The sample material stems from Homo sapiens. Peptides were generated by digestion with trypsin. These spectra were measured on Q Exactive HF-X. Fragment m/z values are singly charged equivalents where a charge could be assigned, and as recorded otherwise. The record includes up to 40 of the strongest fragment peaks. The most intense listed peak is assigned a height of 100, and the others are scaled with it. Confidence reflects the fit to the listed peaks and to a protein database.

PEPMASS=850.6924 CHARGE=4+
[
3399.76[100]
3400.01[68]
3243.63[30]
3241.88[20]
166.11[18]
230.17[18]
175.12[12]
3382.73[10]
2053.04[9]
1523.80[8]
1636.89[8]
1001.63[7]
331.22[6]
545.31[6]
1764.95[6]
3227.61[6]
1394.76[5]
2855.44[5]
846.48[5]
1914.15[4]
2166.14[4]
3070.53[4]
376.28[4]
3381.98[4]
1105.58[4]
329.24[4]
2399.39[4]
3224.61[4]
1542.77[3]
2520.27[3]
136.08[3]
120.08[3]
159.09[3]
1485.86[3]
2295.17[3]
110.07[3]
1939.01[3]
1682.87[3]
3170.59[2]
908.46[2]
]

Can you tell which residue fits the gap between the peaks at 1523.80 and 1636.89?
Here the gap is 113.09, a match for leucine or isoleucine (L/I) with its residue mass of 113.08.

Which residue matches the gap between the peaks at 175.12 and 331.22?
Measured gap 156.10 versus residue mass 156.10: a match to arginine (R).

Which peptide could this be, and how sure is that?
(+229.16)-VTDYAEEK(+229.16)EIQSSNLETAMSVIGDRR, confident, 99%

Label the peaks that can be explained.
y1 175.12
y2 331.22
y2^2+ 166.11
y10 1105.58
y23 2855.44
b1 329.24
b3 545.31
b6 908.46
b8 1394.76
b9 1523.80
b10 1636.89
b11 1764.95
b13 1939.01
b14 2053.04
b15 2166.14
b16 2295.17
p 3399.76
imm Y 136.08
whole tag 230.17

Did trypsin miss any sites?
2, C-terminal to K8 and R25.

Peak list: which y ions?
y1, y2, y10 and y23.